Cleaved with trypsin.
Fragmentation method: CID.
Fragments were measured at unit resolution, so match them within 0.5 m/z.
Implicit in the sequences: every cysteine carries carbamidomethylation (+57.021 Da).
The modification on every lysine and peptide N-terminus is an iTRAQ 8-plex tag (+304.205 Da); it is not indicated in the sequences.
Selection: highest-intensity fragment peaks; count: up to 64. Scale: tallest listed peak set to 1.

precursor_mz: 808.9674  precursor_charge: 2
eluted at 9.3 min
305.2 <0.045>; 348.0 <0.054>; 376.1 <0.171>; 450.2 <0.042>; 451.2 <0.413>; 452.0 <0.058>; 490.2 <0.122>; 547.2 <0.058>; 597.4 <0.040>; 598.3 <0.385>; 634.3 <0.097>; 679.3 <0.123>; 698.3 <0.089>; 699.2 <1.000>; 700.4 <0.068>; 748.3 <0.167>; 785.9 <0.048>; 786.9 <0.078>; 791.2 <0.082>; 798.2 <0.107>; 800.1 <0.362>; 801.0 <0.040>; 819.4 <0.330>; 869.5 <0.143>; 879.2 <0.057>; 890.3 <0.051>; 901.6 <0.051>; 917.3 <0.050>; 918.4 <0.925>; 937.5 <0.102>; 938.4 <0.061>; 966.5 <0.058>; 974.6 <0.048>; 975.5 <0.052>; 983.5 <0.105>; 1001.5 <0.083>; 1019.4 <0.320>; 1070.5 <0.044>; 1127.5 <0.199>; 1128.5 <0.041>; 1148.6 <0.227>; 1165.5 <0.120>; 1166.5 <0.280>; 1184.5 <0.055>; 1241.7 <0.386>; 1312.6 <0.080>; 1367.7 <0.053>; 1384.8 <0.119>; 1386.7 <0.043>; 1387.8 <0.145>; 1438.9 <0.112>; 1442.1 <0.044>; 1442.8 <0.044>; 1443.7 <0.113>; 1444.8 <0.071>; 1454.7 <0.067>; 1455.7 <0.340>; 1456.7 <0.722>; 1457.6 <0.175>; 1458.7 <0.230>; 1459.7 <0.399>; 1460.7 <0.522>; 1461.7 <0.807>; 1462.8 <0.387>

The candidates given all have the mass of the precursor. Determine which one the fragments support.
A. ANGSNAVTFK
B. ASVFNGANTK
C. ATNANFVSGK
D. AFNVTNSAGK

Result: A, ANGSNAVTFK. Matches among the b and y ions: 18 for A, 4 for B, 4 for C and 4 for D.

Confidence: 99%
Fragment matches: {"y(3)": 699.2, "b(7)": 918.4, "y(1)": 451.2, "y(9)": 1241.7, "y(2)": 598.3, "parent-H2O²⁺": 800.1, "b(6)": 819.4, "b(8)": 1019.4, "b(9)": 1166.5, "b(9)-H2O": 1148.6, "y(8)": 1127.5, "b(1)": 376.1, "b(5)": 748.3, "y(5)": 869.5, "b(2)": 490.2, "y(4)": 798.2, "y(6)": 983.5, "b(4)": 634.3, "b(8)-H2O": 1001.5, "y(3) M+1": 700.4, "y(1) M+1": 452.0, "y(6)-NH3": 966.5, "b(3)": 547.2, "a(1)": 348.0, "a(7)": 890.3, "y(7)": 1070.5, "y(8) M+1": 1128.5}